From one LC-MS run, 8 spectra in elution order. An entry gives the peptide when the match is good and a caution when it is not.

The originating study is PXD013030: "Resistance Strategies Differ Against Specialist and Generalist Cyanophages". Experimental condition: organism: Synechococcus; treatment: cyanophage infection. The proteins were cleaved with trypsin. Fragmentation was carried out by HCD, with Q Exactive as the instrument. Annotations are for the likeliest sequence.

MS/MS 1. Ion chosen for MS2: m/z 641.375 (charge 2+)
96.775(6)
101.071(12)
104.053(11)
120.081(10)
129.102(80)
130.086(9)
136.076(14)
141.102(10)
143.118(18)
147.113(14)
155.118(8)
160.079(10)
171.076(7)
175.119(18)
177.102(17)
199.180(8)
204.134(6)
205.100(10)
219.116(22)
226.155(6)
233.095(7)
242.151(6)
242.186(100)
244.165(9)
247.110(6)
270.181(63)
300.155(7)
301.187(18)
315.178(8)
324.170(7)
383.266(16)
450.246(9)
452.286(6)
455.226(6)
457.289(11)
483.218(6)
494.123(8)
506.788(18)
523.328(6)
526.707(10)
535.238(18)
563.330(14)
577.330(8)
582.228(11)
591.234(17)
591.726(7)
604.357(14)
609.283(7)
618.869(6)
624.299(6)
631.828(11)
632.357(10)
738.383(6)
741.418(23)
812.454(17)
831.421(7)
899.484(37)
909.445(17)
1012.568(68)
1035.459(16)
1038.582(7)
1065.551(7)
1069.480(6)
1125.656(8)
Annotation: 147.113 -> y1 +K, 244.165 -> y2 +P, 457.289 -> y4 +GR, 604.357 -> y5 +F, 741.418 -> y6 +H, 812.454 -> y7 +A, 899.484 -> y8 +S, 450.246 -> y8 2+, 1012.568 -> y9 +L, 506.788 -> y9 2+, 1125.656 -> y10 +I, 563.330 -> y10 2+, 270.181 -> b2 +(+57.02)-VI, 383.266 -> b3 +L, 1038.582 -> b9, 130.086 -> y1-NH3, 226.155 -> y2-H2O, 452.286 -> b4-H2O, 523.328 -> b5-H2O, 129.102 -> a1, 242.186 -> a2, 120.081 -> imm. F
Best match: (+57.02)-VILSAHFGRPK
Match confidence: highly likely

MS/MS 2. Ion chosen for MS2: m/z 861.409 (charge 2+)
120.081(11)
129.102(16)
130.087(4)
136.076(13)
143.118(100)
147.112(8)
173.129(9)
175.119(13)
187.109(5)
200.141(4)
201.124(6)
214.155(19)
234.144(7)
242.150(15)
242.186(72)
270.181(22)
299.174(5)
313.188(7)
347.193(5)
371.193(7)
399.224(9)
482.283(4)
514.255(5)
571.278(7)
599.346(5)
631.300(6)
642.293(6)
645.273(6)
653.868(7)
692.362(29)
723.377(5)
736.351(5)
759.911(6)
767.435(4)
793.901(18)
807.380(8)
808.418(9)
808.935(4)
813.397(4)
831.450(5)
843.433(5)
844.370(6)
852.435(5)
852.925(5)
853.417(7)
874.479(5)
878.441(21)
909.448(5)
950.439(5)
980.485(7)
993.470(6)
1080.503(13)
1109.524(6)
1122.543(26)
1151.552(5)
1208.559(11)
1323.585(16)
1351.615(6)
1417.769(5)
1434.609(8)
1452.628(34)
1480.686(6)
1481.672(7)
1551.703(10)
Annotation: 147.112 -> y1 +K, 234.144 -> y2 +S, 723.377 -> y6, 909.448 -> y7 +W, 980.485 -> y8 +A, 1109.524 -> y9 +E, 1351.615 -> y11 +NQ, 1480.686 -> y12 +E, 1551.703 -> y13 +A, 242.150 -> b2 +(+57.02)-IA, 371.193 -> b3 +E, 129.102 -> y1-H2O, 130.087 -> y1-NH3, 143.118 -> a1, 214.155 -> a2, 120.081 -> imm. F
Best match: (+57.02)-IAENQEAWDQFVSK
Match confidence: more likely than not

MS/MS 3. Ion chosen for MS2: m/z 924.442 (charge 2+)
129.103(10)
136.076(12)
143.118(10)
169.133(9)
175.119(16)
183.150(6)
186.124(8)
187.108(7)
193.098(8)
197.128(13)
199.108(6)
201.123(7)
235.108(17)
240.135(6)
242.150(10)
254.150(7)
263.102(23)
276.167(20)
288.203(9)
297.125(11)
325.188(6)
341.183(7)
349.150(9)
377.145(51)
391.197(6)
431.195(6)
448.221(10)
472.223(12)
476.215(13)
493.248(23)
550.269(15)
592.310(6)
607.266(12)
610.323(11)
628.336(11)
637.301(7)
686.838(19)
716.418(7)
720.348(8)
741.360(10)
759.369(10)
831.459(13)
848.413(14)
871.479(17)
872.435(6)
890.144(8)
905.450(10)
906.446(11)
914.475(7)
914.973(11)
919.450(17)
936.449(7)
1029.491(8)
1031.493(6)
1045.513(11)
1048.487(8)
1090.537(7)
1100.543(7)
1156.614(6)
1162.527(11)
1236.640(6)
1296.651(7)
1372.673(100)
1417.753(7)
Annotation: 175.119 -> y1 +R, 276.167 -> y2 +T, 391.197 -> y3 +D, 607.266 -> y5 +TD, 720.348 -> y6 +I, 848.413 -> y8 +GA, 919.450 -> y9 +A, 1048.487 -> y10 +E, 1162.527 -> y11 +N, 1372.673 -> y13 +PL, 686.838 -> y13 2+, 263.102 -> b2 +DF, 377.145 -> b3 +N, 476.215 -> b4 +V, 235.108 -> a2, 349.150 -> a3, 448.221 -> a4, 169.133 -> int. VP-CO, 197.128 -> int. VP, 242.150 -> int. GAI, 325.188 -> int. PLN
Best match: DFNVPLNEAGAITDDTR
Match confidence: almost certain

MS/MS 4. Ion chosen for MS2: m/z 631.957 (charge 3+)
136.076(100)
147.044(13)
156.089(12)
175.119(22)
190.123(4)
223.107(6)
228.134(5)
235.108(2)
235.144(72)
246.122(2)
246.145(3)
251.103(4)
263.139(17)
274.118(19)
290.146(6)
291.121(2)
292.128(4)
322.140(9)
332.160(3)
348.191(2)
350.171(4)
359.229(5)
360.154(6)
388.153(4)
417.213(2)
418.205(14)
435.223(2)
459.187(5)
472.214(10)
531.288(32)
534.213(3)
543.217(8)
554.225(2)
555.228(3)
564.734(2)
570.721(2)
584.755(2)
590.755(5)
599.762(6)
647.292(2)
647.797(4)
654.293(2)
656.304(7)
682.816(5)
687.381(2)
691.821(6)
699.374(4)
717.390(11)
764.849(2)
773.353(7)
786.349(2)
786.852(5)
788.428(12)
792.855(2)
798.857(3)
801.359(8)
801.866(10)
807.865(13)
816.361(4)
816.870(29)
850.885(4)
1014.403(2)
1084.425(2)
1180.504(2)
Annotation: 175.119 -> y1 +R, 290.146 -> y2 +D, 418.205 -> y3 +Q, 531.288 -> y4 +L, 717.390 -> y6 +SV, 788.428 -> y7 +A, 1084.425 -> y10 +AGD(+52.91), 816.361 -> y15 2+, 263.139 -> b2 +YV, 350.171 -> b3 +S, 699.374 -> y6-H2O, 647.292 -> y12-NH3 2+, 332.160 -> b3-H2O, 235.144 -> a2, 223.107 -> int. SY-CO, 235.108 -> int. YA, 251.103 -> int. SY, 322.140 -> int. SYA, 348.191 -> int. YAL, 435.223 -> int. SYAL, 136.076 -> imm. Y
Best match: YVSYALLAGDASVLQDR, carrying an iron(III) ion in place of three protons (+52.911 Da) at an undetermined site
Match confidence: highly likely

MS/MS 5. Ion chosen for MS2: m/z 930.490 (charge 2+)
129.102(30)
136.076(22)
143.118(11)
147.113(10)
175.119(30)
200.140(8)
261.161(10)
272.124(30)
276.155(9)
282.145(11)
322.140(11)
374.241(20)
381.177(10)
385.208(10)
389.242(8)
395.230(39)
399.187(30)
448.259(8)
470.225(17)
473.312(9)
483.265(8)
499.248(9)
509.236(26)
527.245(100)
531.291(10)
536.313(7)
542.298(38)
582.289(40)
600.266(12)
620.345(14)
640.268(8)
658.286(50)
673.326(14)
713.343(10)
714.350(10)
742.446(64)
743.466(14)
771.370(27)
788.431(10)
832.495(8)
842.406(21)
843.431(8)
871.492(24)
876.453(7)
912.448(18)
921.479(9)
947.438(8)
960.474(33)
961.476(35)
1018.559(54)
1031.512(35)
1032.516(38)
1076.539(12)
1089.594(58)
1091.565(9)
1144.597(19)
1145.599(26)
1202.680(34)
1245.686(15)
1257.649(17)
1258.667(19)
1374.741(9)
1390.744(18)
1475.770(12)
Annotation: 147.113 -> y1 +K, 448.259 -> y4 +GPF, 620.345 -> y6 +TA, 832.495 -> y8 +LV, 1245.686 -> y12, 1374.741 -> y13 +E, 1475.770 -> y14 +T, 272.124 -> b2 +(+57.02)-VD, 385.208 -> b3 +L, 129.102 -> a1, 921.479 -> precursor-H2O 2+
Best match: (+57.02)-VDLTEGDQILVTAGPFK
Match confidence: less likely

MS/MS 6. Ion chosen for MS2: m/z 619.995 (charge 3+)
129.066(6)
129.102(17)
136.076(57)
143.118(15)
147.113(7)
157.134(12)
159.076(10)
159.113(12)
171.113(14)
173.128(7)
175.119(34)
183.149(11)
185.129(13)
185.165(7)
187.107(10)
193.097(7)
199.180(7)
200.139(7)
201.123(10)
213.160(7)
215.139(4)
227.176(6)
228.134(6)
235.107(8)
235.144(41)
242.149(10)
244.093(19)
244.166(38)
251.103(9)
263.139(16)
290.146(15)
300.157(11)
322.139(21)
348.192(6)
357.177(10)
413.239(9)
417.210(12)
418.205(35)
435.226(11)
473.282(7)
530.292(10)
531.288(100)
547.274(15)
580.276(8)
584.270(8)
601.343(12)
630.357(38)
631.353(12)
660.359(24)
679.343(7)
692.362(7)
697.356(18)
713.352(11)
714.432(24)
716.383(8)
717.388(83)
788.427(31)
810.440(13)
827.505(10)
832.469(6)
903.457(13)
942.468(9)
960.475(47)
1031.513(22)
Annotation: 147.113 -> y1 +K, 244.166 -> y2 +P, 547.274 -> y5 +TSD, 159.076 -> b2 +SA, 660.359 -> b6, 717.388 -> b7 +G, 129.102 -> y1-H2O, 136.076 -> imm. Y
Best match: SAIQFIGYDSILTSDPK at M+3
Match confidence: about even

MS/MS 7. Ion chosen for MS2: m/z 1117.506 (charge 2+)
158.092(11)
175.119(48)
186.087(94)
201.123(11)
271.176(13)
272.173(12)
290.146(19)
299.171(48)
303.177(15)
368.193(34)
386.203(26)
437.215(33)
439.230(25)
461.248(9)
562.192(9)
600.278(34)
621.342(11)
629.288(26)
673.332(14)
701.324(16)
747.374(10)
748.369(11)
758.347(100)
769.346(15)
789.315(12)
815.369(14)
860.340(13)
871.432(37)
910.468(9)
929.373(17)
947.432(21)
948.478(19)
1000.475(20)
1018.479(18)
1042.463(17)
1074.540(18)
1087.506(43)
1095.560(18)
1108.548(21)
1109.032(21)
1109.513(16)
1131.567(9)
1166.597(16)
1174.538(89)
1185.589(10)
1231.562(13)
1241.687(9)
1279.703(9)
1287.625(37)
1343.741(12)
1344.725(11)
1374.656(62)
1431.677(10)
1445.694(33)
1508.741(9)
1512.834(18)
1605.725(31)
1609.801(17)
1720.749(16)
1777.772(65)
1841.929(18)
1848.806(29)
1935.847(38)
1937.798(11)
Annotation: 175.119 -> y1 +R, 290.146 -> y2 +D, 437.215 -> y3 +F, 600.278 -> y4 +Y, 701.324 -> y5 +T, 758.347 -> y6 +G, 871.432 -> y7 +I, 1000.475 -> y8 +E, 1087.506 -> y9 +S, 1174.538 -> y10 +S, 1287.625 -> y11 +L, 1374.656 -> y12 +S, 1445.694 -> y13 +A, 1605.725 -> y14 +C(+57.02), 1720.749 -> y15 +D, 1777.772 -> y16 +G, 1848.806 -> y17 +A, 1935.847 -> y18 +S, 186.087 -> b2 +(+57.02)-AG, 299.171 -> b3 +I, 386.203 -> b4 +S, 629.288 -> b7 +AGD, 789.315 -> b8 +C(+57.02), 368.193 -> b4-H2O, 439.230 -> b5-H2O, 929.373 -> b10-H2O, 1042.463 -> b11-H2O, 158.092 -> a2, 271.176 -> a3, 201.123 -> int. IS
Best match: (+57.02)-AGISAGDC(+57.02)ASLSSEIGTYFDR
Match confidence: more likely than not

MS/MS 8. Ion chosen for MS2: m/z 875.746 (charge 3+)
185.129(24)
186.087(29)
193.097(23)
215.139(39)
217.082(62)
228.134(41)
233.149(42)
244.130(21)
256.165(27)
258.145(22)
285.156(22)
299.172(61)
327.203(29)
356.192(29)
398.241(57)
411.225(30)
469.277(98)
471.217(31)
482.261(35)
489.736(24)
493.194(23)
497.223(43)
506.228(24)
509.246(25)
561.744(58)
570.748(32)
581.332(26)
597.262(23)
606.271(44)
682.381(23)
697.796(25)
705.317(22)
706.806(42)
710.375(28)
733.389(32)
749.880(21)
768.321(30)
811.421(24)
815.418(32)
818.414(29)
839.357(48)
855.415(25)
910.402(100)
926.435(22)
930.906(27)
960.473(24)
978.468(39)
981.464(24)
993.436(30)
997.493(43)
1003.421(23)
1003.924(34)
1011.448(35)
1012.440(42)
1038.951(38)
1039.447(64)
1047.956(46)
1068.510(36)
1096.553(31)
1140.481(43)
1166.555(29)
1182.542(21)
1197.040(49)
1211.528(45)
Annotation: 233.149 -> y2 +LT, 509.246 -> b5, 768.321 -> b8 +SGD, 839.357 -> b9 +A, 910.402 -> b10 +A, 1011.448 -> b11 +T, 506.228 -> b11 2+, 1140.481 -> b12 +E, 570.748 -> b12 2+, 1211.528 -> b13 +A, 606.271 -> b13 2+, 706.806 -> b15 2+ +NS, 930.906 -> b18 2+ +YID(+57.02), 1012.440 -> b19 2+ +Y, 1047.956 -> b20 2+ +A, 1197.040 -> b23 2+ +INA, 215.139 -> y2-H2O, 993.436 -> b11-H2O, 497.223 -> b11-H2O 2+, 561.744 -> b12-H2O 2+, 597.262 -> b13-H2O 2+, 697.796 -> b15-H2O 2+, 1003.421 -> b19-H2O 2+, 1003.924 -> b19-NH3 2+, 1038.951 -> b20-H2O 2+, 1039.447 -> b20-NH3 2+, 185.129 -> int. AI, 186.087 -> int. AN, 228.134 -> int. IN, 244.130 -> int. AAT, 258.145 -> int. GLS, 299.172 -> int. AIN
Best match: SNHGLSGDAATEANSYID(+57.02)YAINALT
Match confidence: more likely than not